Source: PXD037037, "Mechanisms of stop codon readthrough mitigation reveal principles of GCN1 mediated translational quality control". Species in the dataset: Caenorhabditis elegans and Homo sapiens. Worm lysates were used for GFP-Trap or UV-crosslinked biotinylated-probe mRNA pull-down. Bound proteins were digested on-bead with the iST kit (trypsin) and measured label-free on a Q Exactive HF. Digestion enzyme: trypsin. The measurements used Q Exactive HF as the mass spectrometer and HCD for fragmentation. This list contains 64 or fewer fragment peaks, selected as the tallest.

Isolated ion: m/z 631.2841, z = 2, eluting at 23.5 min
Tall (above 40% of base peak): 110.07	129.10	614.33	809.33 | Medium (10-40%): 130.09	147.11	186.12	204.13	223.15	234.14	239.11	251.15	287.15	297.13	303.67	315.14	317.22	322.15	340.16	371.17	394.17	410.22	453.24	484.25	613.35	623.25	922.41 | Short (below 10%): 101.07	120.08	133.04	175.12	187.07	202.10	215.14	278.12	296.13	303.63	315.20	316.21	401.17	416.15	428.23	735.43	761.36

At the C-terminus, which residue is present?
K (lysine).

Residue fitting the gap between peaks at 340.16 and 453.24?
That is a gap of 113.08, so it matches leucine or isoleucine (L/I) (residue mass 113.08).

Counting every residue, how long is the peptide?
The peptide has 10 residues.

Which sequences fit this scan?
TTHLWNDC(cam)SK [99%]

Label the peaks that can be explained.
110.07 (imm. H); 129.10 (y1-H2O); 809.33 (y6); 130.09 (y1-NH3); 147.11 (y1); 340.16 (b3); 922.41 (y7); 394.17 (y3); 322.15 (b3-H2O); 234.14 (y2); 453.24 (b4); 623.25 (y5); 133.04 (imm. C(cam)); 416.15 (int. WND)

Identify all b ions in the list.
b3 and b4.

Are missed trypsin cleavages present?
No, none.

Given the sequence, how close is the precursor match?
The mass error is -1.6 ppm, as the calculated m/z is 631.2851.